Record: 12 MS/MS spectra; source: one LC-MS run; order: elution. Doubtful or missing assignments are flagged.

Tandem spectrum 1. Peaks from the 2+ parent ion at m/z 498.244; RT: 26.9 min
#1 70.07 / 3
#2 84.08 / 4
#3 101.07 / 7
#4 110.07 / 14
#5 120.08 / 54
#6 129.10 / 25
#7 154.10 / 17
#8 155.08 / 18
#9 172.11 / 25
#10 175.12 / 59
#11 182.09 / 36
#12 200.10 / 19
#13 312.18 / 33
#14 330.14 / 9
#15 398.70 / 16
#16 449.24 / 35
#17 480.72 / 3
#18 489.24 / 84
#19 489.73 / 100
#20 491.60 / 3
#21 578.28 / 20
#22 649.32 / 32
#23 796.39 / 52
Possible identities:
  QAFAEHHR [almost certain, 99%]
Share of listed intensity explained: 89%; Protein match: GntR family transcriptional regulator (PP_2333, Q88KF7); Species: Pseudomonas putida; Residues whose order the peaks leave open: Q1-A2
Fragment assignments:
175.12 → y1
312.18 → y2
449.24 → y3
578.28 → y4
649.32 → y5
796.39 → y6
398.70 → y6²⁺
200.10 → b2
182.09 → b2-H2O
330.14 → b3-NH3
101.07 → a1
172.11 → a2
489.24 → parent-H2O²⁺
489.73 → parent-NH3²⁺
110.07 → immonium H
120.08 → immonium F

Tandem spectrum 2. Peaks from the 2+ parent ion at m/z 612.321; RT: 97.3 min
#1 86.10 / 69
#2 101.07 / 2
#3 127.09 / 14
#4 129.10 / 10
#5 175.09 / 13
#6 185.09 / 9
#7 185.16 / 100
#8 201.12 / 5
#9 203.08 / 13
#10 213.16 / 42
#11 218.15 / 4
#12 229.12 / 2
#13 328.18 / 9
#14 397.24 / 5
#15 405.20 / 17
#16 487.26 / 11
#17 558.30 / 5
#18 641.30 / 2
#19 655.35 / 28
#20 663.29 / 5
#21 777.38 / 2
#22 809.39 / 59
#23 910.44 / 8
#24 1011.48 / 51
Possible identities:
  LVTTPAYMEAK [almost certain, 99%]
Share of listed intensity explained: 77%; Protein match: Glyoxalase (elbB, Q88CG1); Species: Pseudomonas putida; Residues whose order the peaks leave open: L1-V2, P5-A6, Y7-E9, A10-K11
Fragment assignments:
218.15 → y2
641.30 → y5
809.39 → y7
405.20 → y7²⁺
910.44 → y8
1011.48 → y9
213.16 → b2
129.10 → y1-H2O
201.12 → y2-NH3
397.24 → b4-H2O
185.16 → a2
86.10 → immonium L/I

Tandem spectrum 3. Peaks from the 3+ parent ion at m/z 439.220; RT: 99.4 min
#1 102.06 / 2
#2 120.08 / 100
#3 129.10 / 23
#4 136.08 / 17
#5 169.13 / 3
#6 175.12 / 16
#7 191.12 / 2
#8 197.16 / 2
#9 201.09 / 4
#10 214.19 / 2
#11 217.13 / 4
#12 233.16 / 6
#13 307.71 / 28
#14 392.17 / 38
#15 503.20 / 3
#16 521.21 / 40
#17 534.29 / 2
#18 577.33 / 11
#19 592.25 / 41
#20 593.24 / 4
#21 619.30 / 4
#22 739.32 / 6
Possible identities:
  AKYTLFAEGC[Carbamidomethyl]R [almost certain, 99%]
Share of listed intensity explained: 78%; Protein match: Electron transfer flavoprotein-ubiquinone oxidoreductase (PP_4203, Q88F95); Species: Pseudomonas putida; Residues whose order the peaks leave open: A1-L5, G9-C10
Fragment assignments:
175.12 → y1
392.17 → y3
521.21 → y4
592.25 → y5
739.32 → y6
577.33 → b5
503.20 → y4-H2O
201.09 → AE internal
102.06 → immonium E
120.08 → immonium F
136.08 → immonium Y

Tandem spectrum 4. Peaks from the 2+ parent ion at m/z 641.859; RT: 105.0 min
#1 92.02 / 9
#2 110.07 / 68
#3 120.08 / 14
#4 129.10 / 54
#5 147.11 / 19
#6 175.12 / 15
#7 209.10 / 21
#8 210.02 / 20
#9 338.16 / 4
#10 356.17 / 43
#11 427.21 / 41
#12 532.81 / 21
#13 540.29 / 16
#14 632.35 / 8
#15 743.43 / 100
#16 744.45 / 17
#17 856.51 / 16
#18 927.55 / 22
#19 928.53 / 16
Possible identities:
  AFHALPPLTTSK [highly likely, 90%]
Share of listed intensity explained: 84%; Protein match: DNA polymerase I (polA, Q88RK6); Species: Pseudomonas putida; Residues whose order the peaks leave open: A1-F2, P6-S11
Fragment assignments:
147.11 → y1
743.43 → y7
856.51 → y8
927.55 → y9
532.81 → y10²⁺
356.17 → b3
427.21 → b4
540.29 → b5
129.10 → y1-H2O
338.16 → b3-H2O
209.10 → HA internal
110.07 → immonium H
120.08 → immonium F

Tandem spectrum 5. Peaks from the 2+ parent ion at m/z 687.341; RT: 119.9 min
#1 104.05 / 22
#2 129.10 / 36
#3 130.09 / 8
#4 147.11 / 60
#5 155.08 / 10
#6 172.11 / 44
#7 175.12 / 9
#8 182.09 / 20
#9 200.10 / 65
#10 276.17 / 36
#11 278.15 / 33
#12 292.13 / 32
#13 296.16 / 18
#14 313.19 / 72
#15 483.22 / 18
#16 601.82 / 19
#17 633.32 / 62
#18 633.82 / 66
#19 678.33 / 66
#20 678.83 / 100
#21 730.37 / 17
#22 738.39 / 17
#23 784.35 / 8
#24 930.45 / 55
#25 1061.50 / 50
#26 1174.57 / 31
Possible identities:
  QALMAEHMALMK [almost certain, 99%]
Share of listed intensity explained: 73%; Protein match: Uncharacterized protein (PP_5391, Q88BZ2); Species: Pseudomonas putida; Residues whose order the peaks leave open: Q1-A2, A5-E6, H7-L10
Fragment assignments:
147.11 → y1
278.15 → y2
730.37 → y6
930.45 → y8
1061.50 → y9
1174.57 → y10
200.10 → b2
313.19 → b3
129.10 → y1-H2O
130.09 → y1-NH3
182.09 → b2-H2O
296.16 → b3-NH3
483.22 → b9-H2O²⁺
172.11 → a2
678.33 → parent-H2O²⁺
678.83 → parent-NH3²⁺
104.05 → immonium M

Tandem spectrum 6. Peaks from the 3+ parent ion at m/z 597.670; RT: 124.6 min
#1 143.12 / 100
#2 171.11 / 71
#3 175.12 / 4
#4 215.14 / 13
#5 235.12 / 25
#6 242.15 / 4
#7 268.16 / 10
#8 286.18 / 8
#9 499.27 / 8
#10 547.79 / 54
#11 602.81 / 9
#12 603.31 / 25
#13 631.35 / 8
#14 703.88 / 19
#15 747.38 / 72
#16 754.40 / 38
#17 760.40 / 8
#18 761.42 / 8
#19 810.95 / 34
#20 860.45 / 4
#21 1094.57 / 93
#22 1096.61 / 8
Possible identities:
  AVLTAIQPHLPESMKR [almost certain, 99%]
Share of listed intensity explained: 94%; Protein match: Inositol-1-monophosphatase (suhB, Q88PL2); Species: Pseudomonas putida; Residues whose order the peaks leave open: A1-V2, A5-Q7, H9-L10, P11-K15
Fragment assignments:
175.12 → y1
747.38 → y6
499.27 → y8²⁺
1094.57 → y9
547.79 → y9²⁺
703.88 → y12²⁺
754.40 → y13²⁺
810.95 → y14²⁺
171.11 → b2
602.81 → y10-H2O²⁺
603.31 → y10-NH3²⁺
143.12 → a2
215.14 → LT internal
235.12 → PH internal
242.15 → IQ internal
268.16 → LTA-H2O internal
286.18 → LTA internal

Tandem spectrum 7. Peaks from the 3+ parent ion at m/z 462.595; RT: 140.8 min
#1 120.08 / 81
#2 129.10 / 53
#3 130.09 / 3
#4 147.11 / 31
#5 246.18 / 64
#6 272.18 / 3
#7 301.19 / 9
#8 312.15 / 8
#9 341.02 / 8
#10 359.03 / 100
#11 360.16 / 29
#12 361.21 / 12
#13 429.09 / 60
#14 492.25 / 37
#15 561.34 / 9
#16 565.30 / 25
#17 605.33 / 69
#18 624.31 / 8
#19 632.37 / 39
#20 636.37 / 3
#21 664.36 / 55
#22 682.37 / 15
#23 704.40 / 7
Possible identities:
  ELKPDVVLMDVK [almost certain, 99%]
Share of listed intensity explained: 56%; Protein match: Response regulator GacA (uvrY, Q88FJ6); Species: Pseudomonas putida; Residues whose order the peaks leave open: E1-V6
Fragment assignments:
147.11 → y1
246.18 → y2
361.21 → y3
492.25 → y4
605.33 → y5
704.40 → y6
682.37 → b6
129.10 → y1-H2O
130.09 → y1-NH3
565.30 → b5-H2O
664.36 → b6-H2O
312.15 → PDV internal
360.16 → LMD internal

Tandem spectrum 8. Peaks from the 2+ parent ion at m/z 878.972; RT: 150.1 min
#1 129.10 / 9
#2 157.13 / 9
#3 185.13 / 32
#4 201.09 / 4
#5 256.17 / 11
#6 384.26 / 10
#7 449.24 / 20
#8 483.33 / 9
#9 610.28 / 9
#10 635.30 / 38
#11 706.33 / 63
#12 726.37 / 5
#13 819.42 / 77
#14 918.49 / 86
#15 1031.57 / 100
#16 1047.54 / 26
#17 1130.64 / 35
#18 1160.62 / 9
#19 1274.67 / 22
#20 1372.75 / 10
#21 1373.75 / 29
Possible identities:
  ALAENQVLVIAGETGSGK [almost certain, 99%]
Share of listed intensity explained: 83%; Protein match: RNA helicase (hrpA, Q88EC0); Species: Pseudomonas putida; Residues whose order the peaks leave open: A1-L2, N5-Q6, G12-E13, T14-K18
Fragment assignments:
449.24 → y5
635.30 → y7
706.33 → y8
819.42 → y9
918.49 → y10
1031.57 → y11
1130.64 → y12
1372.75 → y14
185.13 → b2
256.17 → b3
726.37 → b7
129.10 → y1-H2O
610.28 → b6-NH3
157.13 → a2
201.09 → AE internal
Probably co-isolated: KGVVVNIESTVQSIQR (2+, m/z 879.00): b4 384.26, b5 483.33, y9 1047.54, y10 1160.62, y11 1274.67

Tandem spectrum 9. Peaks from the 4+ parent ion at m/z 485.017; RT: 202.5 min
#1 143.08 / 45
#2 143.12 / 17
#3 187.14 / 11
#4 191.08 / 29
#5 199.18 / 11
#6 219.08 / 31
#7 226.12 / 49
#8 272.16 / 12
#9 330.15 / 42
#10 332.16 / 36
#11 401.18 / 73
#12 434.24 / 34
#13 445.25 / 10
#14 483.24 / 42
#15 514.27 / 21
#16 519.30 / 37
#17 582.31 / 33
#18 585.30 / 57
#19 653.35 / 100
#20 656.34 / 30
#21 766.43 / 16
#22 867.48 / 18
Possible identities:
  SMILPQMVGLTIAVHNGR [almost certain, 99%]
Share of listed intensity explained: 59%; Protein match: Small ribosomal subunit protein uS19 (rpsS, Q88QN1); Species: Pseudomonas putida; Residues whose order the peaks leave open: S1-M2, P5-V8, G9-L10, H15-R18
Fragment assignments:
483.24 → y4
582.31 → y5
653.35 → y6
766.43 → y7
867.48 → y8
434.24 → y8²⁺
519.30 → y10²⁺
219.08 → b2
332.16 → b3
445.25 → b4
191.08 → a2
226.12 → PQ internal
272.16 → GLT internal

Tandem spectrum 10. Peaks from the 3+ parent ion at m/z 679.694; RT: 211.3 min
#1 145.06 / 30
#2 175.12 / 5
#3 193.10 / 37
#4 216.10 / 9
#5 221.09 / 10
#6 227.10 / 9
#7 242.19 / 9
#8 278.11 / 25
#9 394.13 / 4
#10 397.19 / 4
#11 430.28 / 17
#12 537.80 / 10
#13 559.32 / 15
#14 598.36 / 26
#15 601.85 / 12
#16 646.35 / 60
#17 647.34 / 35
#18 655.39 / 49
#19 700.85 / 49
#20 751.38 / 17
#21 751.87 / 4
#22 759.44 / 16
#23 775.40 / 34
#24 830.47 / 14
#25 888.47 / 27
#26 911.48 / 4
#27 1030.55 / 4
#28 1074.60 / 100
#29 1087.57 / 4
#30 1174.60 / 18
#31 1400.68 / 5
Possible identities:
  SGADDYLLKPFALSELAAR [more likely than not, 75%]
  SGADDYLIKPFALSELAAR [less likely, 25%]
Mass alone cannot separate the I and L versions.
Fragment assignments (first sequence):
175.12 → y1
430.28 → y4
559.32 → y5
646.35 → y6
759.44 → y7
830.47 → y8
1074.60 → y10
537.80 → y10²⁺
601.85 → y11²⁺
911.48 → y16²⁺
145.06 → b2
216.10 → b3
242.19 → LK internal
394.13 → DDY internal

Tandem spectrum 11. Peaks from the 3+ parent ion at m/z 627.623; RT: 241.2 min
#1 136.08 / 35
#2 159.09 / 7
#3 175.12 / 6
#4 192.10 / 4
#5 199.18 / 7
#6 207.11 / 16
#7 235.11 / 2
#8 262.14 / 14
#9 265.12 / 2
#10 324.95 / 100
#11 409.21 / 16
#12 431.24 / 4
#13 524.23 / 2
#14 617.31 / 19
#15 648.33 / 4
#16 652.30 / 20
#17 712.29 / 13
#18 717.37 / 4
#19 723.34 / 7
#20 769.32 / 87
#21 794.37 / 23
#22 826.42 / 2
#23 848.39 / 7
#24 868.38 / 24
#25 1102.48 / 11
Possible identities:
  YTGLNVMSFVGGMDFDK [almost certain, 99%]
Share of listed intensity explained: 53%; Protein match: ATP-dependent RNA helicase RhlB (rhlB, Q88NB7); Species: Pseudomonas putida; Residues whose order the peaks leave open: Y1-T2, G3-V6, S8-F9, G12-M13, D16-K17
Fragment assignments:
262.14 → y2
409.21 → y3
524.23 → y4
712.29 → y6
769.32 → y7
868.38 → y8
1102.48 → y10
265.12 → b2
648.33 → b6
848.39 → b8-H2O
207.11 → SF-CO internal
235.11 → SF internal
136.08 → immonium Y

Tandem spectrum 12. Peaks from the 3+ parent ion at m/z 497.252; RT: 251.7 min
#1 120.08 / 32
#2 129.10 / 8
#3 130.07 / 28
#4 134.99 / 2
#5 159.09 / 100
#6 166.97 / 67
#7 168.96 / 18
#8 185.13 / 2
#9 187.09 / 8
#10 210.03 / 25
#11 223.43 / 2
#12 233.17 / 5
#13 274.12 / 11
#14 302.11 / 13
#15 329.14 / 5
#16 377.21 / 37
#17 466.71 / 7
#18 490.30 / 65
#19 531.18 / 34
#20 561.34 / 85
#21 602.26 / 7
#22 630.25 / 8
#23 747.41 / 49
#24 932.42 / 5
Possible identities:
  DWNDVIWAITTR [almost certain, 99%]
Share of listed intensity explained: 65%; Protein match: 3-octaprenyl-4-hydroxybenzoate carboxy-lyase (ubiD, Q88CG8); Species: Pseudomonas putida; Residues whose order the peaks leave open: D1-W2, N3-D4, T10-R12
Fragment assignments:
377.21 → y3
490.30 → y4
561.34 → y5
747.41 → y6
302.11 → b2
531.18 → b4
630.25 → b5
274.12 → a2
185.13 → AI internal
329.14 → NDV internal
159.09 → immonium W

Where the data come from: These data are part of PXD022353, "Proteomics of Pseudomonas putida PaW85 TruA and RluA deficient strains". This sample is of Pseudomonas putida KT2440 origin. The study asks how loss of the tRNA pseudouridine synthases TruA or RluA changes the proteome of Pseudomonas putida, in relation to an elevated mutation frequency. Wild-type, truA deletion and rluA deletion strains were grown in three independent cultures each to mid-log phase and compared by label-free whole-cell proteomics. Conditions of this sample: strain: PaW85 (KT2440 isogenic); material: whole cells; genotype: truA deletion; medium: M9 glucose + casamino acids; time: mid-log phase. Proteolytic enzyme: trypsin. The data come from LTQ Orbitrap XL.